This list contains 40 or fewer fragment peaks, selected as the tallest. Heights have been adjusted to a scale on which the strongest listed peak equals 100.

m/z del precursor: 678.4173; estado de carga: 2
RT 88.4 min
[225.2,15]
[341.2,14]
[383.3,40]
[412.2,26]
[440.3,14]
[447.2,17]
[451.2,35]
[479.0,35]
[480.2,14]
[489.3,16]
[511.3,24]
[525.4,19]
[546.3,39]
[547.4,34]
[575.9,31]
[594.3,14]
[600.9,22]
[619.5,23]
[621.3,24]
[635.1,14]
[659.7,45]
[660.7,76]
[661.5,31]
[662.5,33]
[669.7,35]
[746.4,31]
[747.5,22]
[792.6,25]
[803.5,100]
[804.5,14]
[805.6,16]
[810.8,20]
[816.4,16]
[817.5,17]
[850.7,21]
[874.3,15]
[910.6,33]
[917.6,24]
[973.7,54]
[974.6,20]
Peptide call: VGLLGLGTVGSGVVK [0.99]
Elemental formula: C61H110N16O18; Monoisotopic mass: 1354.8184 Da; Mass error: +1.2 ppm; Share of listed intensity explained: 36%; Bonds covered: 6 of 14
Fragment matches:
m/z 383.3: b4
m/z 440.3: b5
m/z 489.3: y5
m/z 525.4: a6
m/z 546.3: y6
m/z 669.7: p-H2O^2
m/z 746.4: y8
m/z 792.6: b9-H2O
m/z 803.5: y9
m/z 804.5: y9 13C
m/z 973.7: y11
m/z 974.6: y11 13C

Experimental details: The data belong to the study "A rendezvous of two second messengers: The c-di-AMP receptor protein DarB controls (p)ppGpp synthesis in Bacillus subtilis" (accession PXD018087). Origin (species): Bacillus subtilis subsp. subtilis str. 168. Recorded for this sample: strain: 168; material: affinity pull-down eluate; extract: SDS-PAGE gel band, in-gel trypsin digest. Digestion: trypsin. How were the ions fragmented? By CID. Fragments were measured at unit resolution, so match them within 0.5 m/z.